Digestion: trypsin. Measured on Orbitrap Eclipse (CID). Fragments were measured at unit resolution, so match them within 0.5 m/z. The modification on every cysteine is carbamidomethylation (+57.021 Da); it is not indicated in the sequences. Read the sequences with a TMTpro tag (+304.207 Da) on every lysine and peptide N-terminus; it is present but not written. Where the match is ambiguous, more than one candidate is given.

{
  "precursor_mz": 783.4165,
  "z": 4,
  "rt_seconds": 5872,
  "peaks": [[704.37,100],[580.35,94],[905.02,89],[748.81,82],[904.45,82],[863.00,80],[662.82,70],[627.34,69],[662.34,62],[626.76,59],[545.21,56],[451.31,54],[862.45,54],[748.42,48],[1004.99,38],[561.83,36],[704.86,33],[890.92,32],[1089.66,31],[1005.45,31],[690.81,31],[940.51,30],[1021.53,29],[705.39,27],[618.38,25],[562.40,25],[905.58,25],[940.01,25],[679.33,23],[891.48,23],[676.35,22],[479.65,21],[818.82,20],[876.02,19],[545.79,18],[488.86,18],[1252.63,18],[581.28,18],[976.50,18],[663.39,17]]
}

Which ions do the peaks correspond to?
704.37  y11²⁺
580.35  y2
748.81  b12²⁺
904.45  y15²⁺
451.31  y1
862.45  b14²⁺
1004.99  b17²⁺
561.83  y8²⁺
890.92  b15²⁺
1089.66  b8
1021.53  y17²⁺
618.38  y9²⁺
562.40  a3 or y2-H2O
940.01  y16²⁺
679.33  y3
818.82  y13²⁺
876.02  y14²⁺
488.86  b7²⁺
1252.63  b9
581.28  y2 isotope
976.50  b7

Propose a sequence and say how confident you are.
1) EVGAESVLYAGDDLGDLPAFGAVEK (high, 99%)